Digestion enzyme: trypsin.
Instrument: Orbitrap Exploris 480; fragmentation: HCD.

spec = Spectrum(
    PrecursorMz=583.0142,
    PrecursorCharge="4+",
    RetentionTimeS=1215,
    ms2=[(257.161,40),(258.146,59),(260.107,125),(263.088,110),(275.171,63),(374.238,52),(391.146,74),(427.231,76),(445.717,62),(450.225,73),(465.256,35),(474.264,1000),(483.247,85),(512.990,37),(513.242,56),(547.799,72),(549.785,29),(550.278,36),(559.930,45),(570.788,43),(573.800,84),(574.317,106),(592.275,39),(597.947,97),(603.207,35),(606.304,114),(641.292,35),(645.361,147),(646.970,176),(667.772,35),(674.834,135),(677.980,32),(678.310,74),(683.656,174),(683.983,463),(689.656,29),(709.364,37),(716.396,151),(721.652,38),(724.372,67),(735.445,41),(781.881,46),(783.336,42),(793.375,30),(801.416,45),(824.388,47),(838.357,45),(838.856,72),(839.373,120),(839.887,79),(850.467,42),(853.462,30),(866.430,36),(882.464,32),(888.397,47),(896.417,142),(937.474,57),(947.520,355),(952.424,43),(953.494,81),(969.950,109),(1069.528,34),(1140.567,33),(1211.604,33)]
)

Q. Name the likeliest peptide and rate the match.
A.
* MMQFNDDVHAASEHAAAEVQK	99%

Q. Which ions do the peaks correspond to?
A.
257.161,y2-H2O
258.146,y2-NH3
263.088,b2
275.171,y2
374.238,y3
391.146,b3
427.231,y8(2+)
450.225,y13(3+)
483.247,y14(3+)
559.930,y16(3+)
570.788,y11(2+)
574.317,y5
597.947,y17(3+)
606.304,y12(2+)
645.361,y6
646.970,y18(3+)
674.834,y13(2+)
689.656,y19(3+)
716.396,y7
724.372,y14(2+)
781.881,y15(2+)
896.417,y17(2+)
969.950,y18(2+)
1069.528,y10
1140.567,y11
1211.604,y12

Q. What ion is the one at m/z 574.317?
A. It is y5 at m/z 574.317: the last 5 residues (AEVQK), charge 1+.